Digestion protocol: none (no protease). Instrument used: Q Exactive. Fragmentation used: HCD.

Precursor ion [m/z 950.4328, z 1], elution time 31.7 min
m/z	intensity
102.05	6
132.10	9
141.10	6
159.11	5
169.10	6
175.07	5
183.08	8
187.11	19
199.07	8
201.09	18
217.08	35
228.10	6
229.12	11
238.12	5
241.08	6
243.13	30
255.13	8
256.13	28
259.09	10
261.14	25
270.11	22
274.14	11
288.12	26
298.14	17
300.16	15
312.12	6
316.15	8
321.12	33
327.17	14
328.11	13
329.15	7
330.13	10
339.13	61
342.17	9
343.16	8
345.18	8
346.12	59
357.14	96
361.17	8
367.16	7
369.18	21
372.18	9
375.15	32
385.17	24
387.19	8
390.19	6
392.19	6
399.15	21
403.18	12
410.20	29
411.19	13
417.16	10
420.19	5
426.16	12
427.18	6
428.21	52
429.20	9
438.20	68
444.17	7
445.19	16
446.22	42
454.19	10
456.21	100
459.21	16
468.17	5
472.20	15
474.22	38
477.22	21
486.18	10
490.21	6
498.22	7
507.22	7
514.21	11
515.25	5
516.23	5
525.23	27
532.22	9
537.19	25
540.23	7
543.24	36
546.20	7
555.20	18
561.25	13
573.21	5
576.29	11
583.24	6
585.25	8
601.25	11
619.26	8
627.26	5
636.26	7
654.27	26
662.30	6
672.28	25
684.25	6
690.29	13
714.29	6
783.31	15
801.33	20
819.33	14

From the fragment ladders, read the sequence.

The precursor m/z of 950.4328 at charge 1+ translates to a neutral mass of 949.426 Da.

y series, C-terminal end first, starting from the mass of water plus a proton (19.018):
y1 132.10: +113.08 = L/I
y2 261.14: +129.04 = E
y3 390.19: +129.05 = E
y4 477.22: +87.03 = S
y5 576.29: +99.07 = V
MH+ - last y ion: 374.14 = a stretch that the mass alone does not identify

Starting from a proton (1.007), the b series reads from the N-terminus:
b2 201.09: +200.08 = a gap that could be A + E
b3 288.12: +87.03 = S
b4 375.15: +87.03 = S
b5 474.22: +99.07 = V
b6 561.25: +87.03 = S
b7 690.29: +129.04 = E
b8 819.33: +129.04 = E
MH+ minus water minus the last b ion: 113.09 = L/I

These singly charged ions give only part of the sequence: (200.08 Da)SSVSEEL. Leu and Ile weigh the same, so both are written L.

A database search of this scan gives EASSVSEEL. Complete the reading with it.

EA accounts for the 200.08 gap (calc. 200.080).
The whole peptide comes to 949.424 Da, against 949.426 measured.

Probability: 99%
Fragment assignments: 456.21 is b5-H2O, 357.14 is b4-H2O, 346.12 is int. SEE, 446.22 is a5, 474.22 is b5, 543.24 is b6-H2O, 375.15 is b4, 243.13 is y2-H2O, 256.13 is int. SSV-H2O, 288.12 is b3, 672.28 is b7-H2O, 261.14 is y2, 477.22 is y4, 801.33 is b8-H2O, 201.09 is b2, 298.14 is int. VSE-H2O, 459.21 is y4-H2O, 445.19 is int. VSEE, 819.33 is b8, 690.29 is b7, 328.11 is int. SEE-H2O, 561.25 is b6, 403.18 is int. SVSE, 274.14 is int. SSV, 576.29 is y5, 372.18 is y3-H2O, 132.10 is y1, 316.15 is int. VSE, 345.18 is int. ASSV, 361.17 is int. SSVS, 390.19 is y3, 102.05 is a1, 662.30 is a7